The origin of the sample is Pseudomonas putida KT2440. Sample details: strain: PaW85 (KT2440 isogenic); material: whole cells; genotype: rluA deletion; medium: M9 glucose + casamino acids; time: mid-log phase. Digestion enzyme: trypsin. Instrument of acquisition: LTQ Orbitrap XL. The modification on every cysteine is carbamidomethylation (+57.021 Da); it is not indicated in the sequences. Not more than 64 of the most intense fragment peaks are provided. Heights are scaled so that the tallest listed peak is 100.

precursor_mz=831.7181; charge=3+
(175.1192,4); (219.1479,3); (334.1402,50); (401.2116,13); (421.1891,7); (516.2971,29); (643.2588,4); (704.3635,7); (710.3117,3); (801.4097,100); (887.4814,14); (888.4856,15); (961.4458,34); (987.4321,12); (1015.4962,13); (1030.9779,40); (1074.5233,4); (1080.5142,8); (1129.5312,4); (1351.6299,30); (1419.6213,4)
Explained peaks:
- y(1) +R, 175.12
- y(4) +PLM, 516.30
- y(6) +GM, 704.36
- y(7) +P, 801.41
- y(7)^2, 401.21
- y(8) +C, 961.45
- y(9) +I, 1074.52
- y(12) +GGY, 1351.63
- y(19)^2, 1030.98
- y(20)^2 +V, 1080.51
- b(3) +ADF, 334.14
- b(14), 1419.62
- b(14)^2, 710.31
Assignment: ADFVSADGEHLGGYICPGMPLMR
Match confidence: fairly high, 90%
Calculated monoisotopic mass: 2492.1287 Da | Precursor error: +1.5 ppm | Cleavages seen: 9 of 22 | Observed mass: 2492.132 Da | Order taken from the database: A1-F3, S5-L11, G12-Y14, G18-M19, P20-M22